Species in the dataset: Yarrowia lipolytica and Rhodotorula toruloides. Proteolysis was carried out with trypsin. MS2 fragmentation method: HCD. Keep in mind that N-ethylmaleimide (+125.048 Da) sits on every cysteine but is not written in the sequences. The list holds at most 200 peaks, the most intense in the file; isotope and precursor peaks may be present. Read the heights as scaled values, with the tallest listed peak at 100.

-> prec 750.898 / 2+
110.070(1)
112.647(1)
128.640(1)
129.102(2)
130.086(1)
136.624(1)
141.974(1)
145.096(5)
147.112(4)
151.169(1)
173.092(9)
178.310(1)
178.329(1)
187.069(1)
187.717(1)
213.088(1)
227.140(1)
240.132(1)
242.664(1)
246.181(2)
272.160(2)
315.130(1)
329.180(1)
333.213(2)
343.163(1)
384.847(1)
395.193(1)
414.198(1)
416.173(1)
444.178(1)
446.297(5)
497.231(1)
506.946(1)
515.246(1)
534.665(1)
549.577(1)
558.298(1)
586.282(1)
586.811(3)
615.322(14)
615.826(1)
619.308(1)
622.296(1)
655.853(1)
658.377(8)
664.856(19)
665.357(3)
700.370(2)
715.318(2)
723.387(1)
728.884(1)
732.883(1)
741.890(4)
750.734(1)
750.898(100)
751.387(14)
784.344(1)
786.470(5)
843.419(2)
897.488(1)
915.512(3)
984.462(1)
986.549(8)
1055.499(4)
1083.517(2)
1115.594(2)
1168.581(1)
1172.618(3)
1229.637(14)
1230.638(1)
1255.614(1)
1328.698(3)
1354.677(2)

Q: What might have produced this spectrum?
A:
  TAVGGEAEKPDLSVK [near certain, 99%]

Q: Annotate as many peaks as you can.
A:
129.102  y1-H2O
130.086  y1-NH3
145.096  a2
147.112  y1
173.092  b2
187.069  int GE
213.088  int PD
246.181  y2
272.160  b3
315.130  int GGEA
329.180  b4
333.213  y3
343.163  int VGGE
446.297  y4
497.231  b6-H2O
515.246  b6
558.298  y10 2+
586.282  b7
586.811  y11 2+
615.322  y12 2+
615.826  y12 2+ isotope
619.308  b13-H2O 2+
655.853  y13-H2O 2+
658.377  y6
664.856  y13 2+
665.357  y13 2+ isotope
700.370  y14 2+
715.318  b8
741.890  prec-H2O 2+
750.898  prec 2+
786.470  y7
843.419  b9
915.512  y8
986.549  y9
1055.499  b11
1115.594  y10
1168.581  b12
1172.618  y11
1229.637  y12
1230.638  y12 isotope
1255.614  b13
1328.698  y13
1354.677  b14

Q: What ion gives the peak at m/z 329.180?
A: The ion b4 gives the peak at m/z 329.180; it corresponds to the first 4 residues (TAVG), charge 1+.

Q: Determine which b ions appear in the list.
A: b2, b3, b4, b6, b7, b8, b9, b11, b12, b13 and b14.